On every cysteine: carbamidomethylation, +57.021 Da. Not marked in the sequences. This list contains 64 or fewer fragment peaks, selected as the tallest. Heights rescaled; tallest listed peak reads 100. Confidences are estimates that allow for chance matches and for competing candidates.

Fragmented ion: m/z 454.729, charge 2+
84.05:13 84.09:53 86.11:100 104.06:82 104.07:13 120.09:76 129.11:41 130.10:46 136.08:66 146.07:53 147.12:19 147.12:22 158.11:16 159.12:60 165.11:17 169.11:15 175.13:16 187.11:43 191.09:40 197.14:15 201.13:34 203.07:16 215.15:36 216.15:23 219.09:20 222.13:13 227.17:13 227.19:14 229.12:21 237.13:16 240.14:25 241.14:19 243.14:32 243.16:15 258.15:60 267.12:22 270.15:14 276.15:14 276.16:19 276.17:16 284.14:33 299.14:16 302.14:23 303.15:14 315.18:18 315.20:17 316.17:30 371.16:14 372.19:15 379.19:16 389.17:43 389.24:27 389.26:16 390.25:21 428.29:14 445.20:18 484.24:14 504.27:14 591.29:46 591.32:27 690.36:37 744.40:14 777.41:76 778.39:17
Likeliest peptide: MSVSDLEK, 0.90
Modified residues: none; Cleavages seen: 6 of 7; From protein: Glutamyl-tRNA reductase (hemA, P56125); Measured neutral mass: 907.443 Da
Interpreted peaks: 276.16 [y2], 389.24 [y3], 504.27 [y4], 591.29 [y5], 690.36 [y6], 777.41 [y7]

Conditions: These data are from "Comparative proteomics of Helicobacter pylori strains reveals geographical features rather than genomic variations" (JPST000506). Experimental condition: organism: Helicobacter pylori. The protease used was trypsin.